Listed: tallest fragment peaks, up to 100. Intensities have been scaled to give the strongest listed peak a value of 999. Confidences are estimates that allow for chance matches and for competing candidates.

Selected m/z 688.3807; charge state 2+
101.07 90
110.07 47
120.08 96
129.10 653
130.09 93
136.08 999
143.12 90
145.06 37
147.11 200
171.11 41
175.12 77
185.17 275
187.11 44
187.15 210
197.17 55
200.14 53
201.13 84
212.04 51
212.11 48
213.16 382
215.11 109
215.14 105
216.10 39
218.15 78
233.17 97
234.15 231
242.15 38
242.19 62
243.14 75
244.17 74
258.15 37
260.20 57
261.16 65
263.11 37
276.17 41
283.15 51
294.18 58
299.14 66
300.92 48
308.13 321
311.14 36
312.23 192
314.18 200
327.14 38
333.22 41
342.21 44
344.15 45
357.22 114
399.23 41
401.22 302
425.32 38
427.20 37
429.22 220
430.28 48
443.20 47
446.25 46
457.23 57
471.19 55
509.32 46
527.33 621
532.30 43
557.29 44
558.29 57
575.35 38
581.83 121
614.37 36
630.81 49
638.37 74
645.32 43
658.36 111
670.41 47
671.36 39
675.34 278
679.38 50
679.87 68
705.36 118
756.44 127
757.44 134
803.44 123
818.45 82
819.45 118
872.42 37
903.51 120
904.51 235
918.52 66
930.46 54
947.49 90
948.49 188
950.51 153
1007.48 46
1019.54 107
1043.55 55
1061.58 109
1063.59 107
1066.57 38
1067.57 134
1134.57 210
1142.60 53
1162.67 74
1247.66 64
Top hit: KIN[Deamidated]SLEDELVSK
Confidence in the match: high
Chemical formula: C59H102N14O23; Precursor mass error: +16.4 ppm; Bonds covered: 8 of 11; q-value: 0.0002; Source protein: Lipopolysaccharide assembly protein LapA domain-containing protein (RAK27_05810, A0AAW9JXE9); Residues: 113-124; Taxon: Carnobacterium maltaromaticum; Neutral mass: 1374.747 Da; Order not fixed by the main ion series: S4-D7
Peak labels: 129.10 y1-H2O, 130.09 y1-NH3, 147.11 y1, 234.15 y2, 242.19 b2, 333.22 y3, 357.22 b3, 575.35 y5, 679.38 precursor-H2O 2+, 679.87 precursor-NH3 2+, 930.46 b8, 1019.54 y9, 1043.55 b9, 1134.57 y10, 1142.60 b10, 1247.66 y11

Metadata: Sample details: material: bacterial cells; medium: meat simulation medium; time: exponential growth phase. The digesting enzyme was trypsin. For these measurements the instrument was Q Exactive HF-X and fragmentation was done by HCD.